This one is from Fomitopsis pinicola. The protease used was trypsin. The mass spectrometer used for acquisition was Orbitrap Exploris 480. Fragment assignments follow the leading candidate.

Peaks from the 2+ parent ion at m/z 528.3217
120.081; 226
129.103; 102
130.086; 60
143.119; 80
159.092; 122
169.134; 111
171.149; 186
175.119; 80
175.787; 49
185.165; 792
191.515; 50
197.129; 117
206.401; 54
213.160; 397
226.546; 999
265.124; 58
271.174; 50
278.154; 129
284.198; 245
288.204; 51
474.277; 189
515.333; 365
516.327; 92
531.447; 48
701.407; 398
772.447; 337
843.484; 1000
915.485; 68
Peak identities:
175.12  y1 +R
288.20  y2 +L
515.33  y5 +GGL
701.41  y6 +W
772.45  y7 +A
843.48  y8 +A
213.16  b2 +LV
284.20  b3 +A
271.17  y2-NH3
185.17  a2
159.09  W immonium
Call: LVAAWGGLLR
Est. probability: 99%
Theoretical neutral mass: 1054.6287 Da
Precursor error: +0.1 ppm
Matched intensity: 59%
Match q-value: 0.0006
Precursor neutral mass: 1054.629 Da
Order taken from the database: L1-V2, G6-L8